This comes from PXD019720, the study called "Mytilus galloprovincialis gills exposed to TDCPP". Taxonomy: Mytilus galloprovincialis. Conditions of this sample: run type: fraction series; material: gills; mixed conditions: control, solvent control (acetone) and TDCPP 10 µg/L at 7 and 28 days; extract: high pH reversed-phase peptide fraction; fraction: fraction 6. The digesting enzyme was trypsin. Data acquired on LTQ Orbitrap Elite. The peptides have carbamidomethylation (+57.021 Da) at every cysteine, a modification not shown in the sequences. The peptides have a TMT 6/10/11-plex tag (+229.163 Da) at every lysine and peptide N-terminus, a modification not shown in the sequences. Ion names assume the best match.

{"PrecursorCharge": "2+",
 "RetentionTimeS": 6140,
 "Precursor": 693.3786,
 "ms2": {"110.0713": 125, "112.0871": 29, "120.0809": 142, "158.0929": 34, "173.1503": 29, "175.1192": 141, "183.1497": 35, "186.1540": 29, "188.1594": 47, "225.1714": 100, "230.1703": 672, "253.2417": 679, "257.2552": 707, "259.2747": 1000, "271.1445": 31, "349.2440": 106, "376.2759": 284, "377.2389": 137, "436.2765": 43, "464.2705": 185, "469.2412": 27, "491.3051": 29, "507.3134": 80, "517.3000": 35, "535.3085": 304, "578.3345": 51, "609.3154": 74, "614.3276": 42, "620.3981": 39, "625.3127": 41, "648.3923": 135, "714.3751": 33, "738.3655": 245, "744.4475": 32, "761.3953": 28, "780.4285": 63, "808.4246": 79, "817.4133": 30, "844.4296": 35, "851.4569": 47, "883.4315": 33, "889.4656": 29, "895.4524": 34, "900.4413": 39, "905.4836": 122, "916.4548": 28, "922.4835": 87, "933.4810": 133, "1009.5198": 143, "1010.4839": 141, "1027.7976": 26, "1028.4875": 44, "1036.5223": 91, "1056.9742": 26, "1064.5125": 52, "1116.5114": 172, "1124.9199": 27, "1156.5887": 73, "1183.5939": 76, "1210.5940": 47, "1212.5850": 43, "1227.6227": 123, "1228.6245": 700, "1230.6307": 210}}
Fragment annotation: 376.2759 is y1 +K, 491.3051 is y2 +D, 578.3345 is y3 +S, 738.3655 is y4 +C, 851.4569 is y5 +I, 922.4835 is y6 +A, 1009.5198 is y7 +S, 377.2389 is b1 +F, 464.2705 is b2 +S, 535.3085 is b3 +A, 648.3923 is b4 +I, 808.4246 is b5 +C, 895.4524 is b6 +S, 1010.4839 is b7 +D, 517.3000 is b3-H2O, 349.2440 is a1, 436.2765 is a2, 507.3134 is a3, 620.3981 is a4, 780.4285 is a5, 120.0809 is imm. F, 230.1703 is cleaved tag
Peptide call: FSAICSDK [99%]
PTMs: only the fixed ones; Theoretical neutral mass: 1384.7426 Da; Share of listed intensity explained: 36%; Bonds covered: 7 of 7; Protein: Transcription elongation regulator 1 (MGAL_10B061028, A0A8B6FQY8); Taxon: Mytilus galloprovincialis